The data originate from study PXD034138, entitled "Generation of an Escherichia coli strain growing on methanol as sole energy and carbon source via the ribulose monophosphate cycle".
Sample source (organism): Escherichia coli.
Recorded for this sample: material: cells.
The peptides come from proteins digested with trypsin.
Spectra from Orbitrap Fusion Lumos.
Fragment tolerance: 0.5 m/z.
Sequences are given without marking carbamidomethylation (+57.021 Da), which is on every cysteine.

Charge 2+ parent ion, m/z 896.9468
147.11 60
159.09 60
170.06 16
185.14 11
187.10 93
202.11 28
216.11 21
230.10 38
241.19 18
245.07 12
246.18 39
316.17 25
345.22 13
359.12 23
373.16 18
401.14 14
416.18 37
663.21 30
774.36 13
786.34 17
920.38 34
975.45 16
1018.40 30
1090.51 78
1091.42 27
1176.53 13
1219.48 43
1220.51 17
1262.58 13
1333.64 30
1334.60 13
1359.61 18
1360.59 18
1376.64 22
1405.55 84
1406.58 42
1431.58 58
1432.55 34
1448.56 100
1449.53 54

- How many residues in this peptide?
  A total of 15 residues.

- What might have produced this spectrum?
  (carb)-WEGITRPYSAEDVVK (confidence 85%)

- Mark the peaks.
  y1: 147.11
W immonium: 159.09
a1: 202.11
b1: 230.10
y2: 246.18
y3: 345.22
b2: 359.12
b3: 416.18
b13++: 774.36
b6: 786.34
b11: 1333.64
b11 M+1: 1334.60
b12-NH3: 1431.58
b12-NH3 M+1: 1432.55
b12: 1448.56
b12 M+1: 1449.53

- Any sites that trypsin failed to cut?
  No, none.